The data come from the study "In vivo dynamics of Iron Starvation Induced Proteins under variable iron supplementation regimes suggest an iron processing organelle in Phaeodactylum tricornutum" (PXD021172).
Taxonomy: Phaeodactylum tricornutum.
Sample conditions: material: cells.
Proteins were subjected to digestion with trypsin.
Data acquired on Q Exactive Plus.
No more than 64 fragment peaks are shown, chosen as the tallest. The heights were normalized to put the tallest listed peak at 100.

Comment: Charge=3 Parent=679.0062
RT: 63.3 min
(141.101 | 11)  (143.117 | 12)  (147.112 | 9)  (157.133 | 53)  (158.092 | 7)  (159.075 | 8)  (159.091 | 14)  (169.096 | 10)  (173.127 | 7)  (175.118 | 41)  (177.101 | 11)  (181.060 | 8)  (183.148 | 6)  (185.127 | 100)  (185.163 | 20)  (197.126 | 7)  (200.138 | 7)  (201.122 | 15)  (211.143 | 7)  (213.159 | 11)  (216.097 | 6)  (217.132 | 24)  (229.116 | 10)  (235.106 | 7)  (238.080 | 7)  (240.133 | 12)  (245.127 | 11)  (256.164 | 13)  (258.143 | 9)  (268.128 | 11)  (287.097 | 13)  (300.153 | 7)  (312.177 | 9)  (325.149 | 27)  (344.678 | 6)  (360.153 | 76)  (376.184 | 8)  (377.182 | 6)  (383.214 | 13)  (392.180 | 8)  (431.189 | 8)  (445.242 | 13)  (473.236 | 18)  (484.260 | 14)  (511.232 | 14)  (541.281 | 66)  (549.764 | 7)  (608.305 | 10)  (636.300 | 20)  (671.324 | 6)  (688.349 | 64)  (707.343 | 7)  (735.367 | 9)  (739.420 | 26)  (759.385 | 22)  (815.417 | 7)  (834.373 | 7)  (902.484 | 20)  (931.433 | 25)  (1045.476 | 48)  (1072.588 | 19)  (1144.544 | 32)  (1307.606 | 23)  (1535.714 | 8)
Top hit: LAAPFDLYVND(cam)AFGTAHR
Match confidence: 90%
Alternatives: none close
Calculated monoisotopic mass: 2033.9959 Da; Explained intensity: 72%; Bond coverage: 14 of 17; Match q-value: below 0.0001; Protein match: Phosphoglycerate kinase (PGK1, Q9M7P7); Protein positions: 177-194; Residues the ladder does not order: L1-A2, P4-F5, D6-L7
Matched peaks:
(141.101 | 11)(internal AP-28)  (143.117 | 12)(unassigned)  (147.112 | 9)(unassigned)  (157.133 | 53)(a2)  (158.092 | 7)(y1-17)  (159.075 | 8)(internal GT)  (159.091 | 14)(unassigned)  (169.096 | 10)(internal AP)  (173.127 | 7)(unassigned)  (175.118 | 41)(y1)  (177.101 | 11)(unassigned)  (181.060 | 8)(unassigned)  (183.148 | 6)(unassigned)  (185.127 | 100)(b2)  (185.163 | 20)(unassigned)  (197.126 | 7)(unassigned)  (200.138 | 7)(unassigned)  (201.122 | 15)(internal DL-28)  (211.143 | 7)(unassigned)  (213.159 | 11)(unassigned)  (216.097 | 6)(unassigned)  (217.132 | 24)(internal PF-28)  (229.116 | 10)(internal DL)  (235.106 | 7)(unassigned)  (238.080 | 7)(unassigned)  (240.133 | 12)(internal AAP)  (245.127 | 11)(internal PF)  (256.164 | 13)(b3)  (258.143 | 9)(unassigned)  (268.128 | 11)(unassigned)  (287.097 | 13)(internal ND(cam))  (300.153 | 7)(unassigned)  (312.177 | 9)(y2)  (325.149 | 27)(unassigned)  (344.678 | 6)(y6^2+)  (360.153 | 76)(internal PFD)  (376.184 | 8)(internal FDL)  (377.182 | 6)(internal YVN)  (383.214 | 13)(y3)  (392.180 | 8)(internal DLY)  (431.189 | 8)(internal APFD)  (445.242 | 13)(unassigned)  (473.236 | 18)(internal PFDL)  (484.260 | 14)(y4)  (511.232 | 14)(unassigned)  (541.281 | 66)(y5)  (549.764 | 7)(unassigned)  (608.305 | 10)(unassigned)  (636.300 | 20)(internal PFDLY)  (671.324 | 6)(y6-17)  (688.349 | 64)(y6)  (707.343 | 7)(unassigned)  (735.367 | 9)(internal PFDLYV)  (739.420 | 26)(unassigned)  (759.385 | 22)(y7)  (815.417 | 7)(unassigned)  (834.373 | 7)(unassigned)  (902.484 | 20)(unassigned)  (931.433 | 25)(y8)  (1045.476 | 48)(y9)  (1072.588 | 19)(unassigned)  (1144.544 | 32)(y10)  (1307.606 | 23)(y11)  (1535.714 | 8)(y13)